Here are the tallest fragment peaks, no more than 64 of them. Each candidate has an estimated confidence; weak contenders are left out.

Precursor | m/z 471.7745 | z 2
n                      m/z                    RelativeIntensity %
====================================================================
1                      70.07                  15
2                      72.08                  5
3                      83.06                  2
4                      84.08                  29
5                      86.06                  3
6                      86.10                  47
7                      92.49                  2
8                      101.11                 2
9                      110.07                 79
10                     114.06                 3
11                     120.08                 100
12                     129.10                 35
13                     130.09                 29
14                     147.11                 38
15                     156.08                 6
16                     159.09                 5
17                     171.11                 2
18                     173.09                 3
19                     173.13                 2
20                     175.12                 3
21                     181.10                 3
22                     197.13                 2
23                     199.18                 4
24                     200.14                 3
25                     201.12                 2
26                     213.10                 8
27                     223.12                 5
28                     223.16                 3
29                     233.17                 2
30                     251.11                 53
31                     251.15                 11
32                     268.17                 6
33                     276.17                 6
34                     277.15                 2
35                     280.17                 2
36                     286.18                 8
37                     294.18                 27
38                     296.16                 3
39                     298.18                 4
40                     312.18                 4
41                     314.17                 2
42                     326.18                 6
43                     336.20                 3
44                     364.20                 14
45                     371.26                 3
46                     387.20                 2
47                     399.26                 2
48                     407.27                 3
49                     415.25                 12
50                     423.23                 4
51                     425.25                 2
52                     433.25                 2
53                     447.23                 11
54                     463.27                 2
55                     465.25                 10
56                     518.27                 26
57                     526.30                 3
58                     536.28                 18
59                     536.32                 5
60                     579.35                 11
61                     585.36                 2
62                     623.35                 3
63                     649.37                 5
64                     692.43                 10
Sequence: (ac)-AHLTALFK (confidence 0.99)
Chemical formula: C45H71N11O11
Theoretical neutral mass: 941.5335 Da
Precursor mass error: +1.1 ppm
Intensity explained: 85%
Backbone bonds with an ion: 7 of 7
Source protein: Cytosolic non-specific dipeptidase (cndp2, A0A8C4EXP8)
Protein positions: 2-9
Species: Dicentrarchus labrax
Residues whose order the peaks leave open: none
Identified fragments: 84.08: imm K-NH3; 86.06: a1; 86.10: imm L/I; 101.11: imm K; 110.07: imm H; 114.06: b1; 120.08: imm F; 129.10: y1-H2O; 130.09: y1-NH3; 147.11: y1; 173.09: int. TA; 223.12: a2; 223.16: int. HL-CO; 251.11: b2; 251.15: int. HL; 268.17: int. LTA-H2O; 276.17: y2-H2O; 277.15: y2-NH3; 286.18: int. LTA; 294.18: y2; 336.20: a3; 364.20: b3; 399.26: int. LTAL; 407.27: y3; 415.25: y7^2; 423.23: int. HLTA; 433.25: int. TALF; 447.23: b4-H2O; 465.25: b4; 518.27: b5-H2O; 536.28: b5; 579.35: y5; 649.37: b6; 692.43: y6

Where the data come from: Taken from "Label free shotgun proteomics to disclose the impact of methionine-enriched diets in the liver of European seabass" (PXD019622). The sample comes from Dicentrarchus labrax. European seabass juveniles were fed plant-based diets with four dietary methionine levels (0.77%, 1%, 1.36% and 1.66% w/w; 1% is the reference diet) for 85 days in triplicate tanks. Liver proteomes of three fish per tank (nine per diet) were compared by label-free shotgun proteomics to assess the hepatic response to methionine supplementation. Proteolysis: trypsin. The mass spectrometer was Q Exactive.